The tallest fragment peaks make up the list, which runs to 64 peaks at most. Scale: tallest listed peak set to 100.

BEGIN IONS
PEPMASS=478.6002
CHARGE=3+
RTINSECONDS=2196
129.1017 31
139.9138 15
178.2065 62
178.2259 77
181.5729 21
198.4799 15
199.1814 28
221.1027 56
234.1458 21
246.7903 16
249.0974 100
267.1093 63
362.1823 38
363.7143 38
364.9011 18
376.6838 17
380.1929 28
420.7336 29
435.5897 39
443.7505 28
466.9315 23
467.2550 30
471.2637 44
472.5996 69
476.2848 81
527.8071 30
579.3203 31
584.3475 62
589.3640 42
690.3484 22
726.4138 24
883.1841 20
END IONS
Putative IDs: {"EHLLTNHLK[+114.0429]SK": 0.75, "EHLLTNHLKSK[+114.0429]": 0.25}
Positional isomers that this scan does not fully resolve.
Taxon: Homo sapiens; Observed mass: 1432.779 Da
Annotated peaks (best match): b2-H2O = 249.10; y3 = 476.28; prec-H2O+++ = 472.60; b2 = 267.11; y9++ = 584.35; y7++ = 471.26; y4 = 589.36; y10+++ = 435.59; b3-H2O = 362.18; y5++ = 363.71; y1-H2O = 129.10; y8++ = 527.81; y6++ = 420.73; b3 = 380.19; b6-H2O = 690.35; y2 = 234.15

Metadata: This sample is of Homo sapiens origin. Sample details: strain: HEK293T; material: cells; extract: K-ε-GG ubiquitin remnant peptide enrichment. Protein cleavage by trypsin. Instrument = Orbitrap Fusion Lumos; fragmentation = HCD.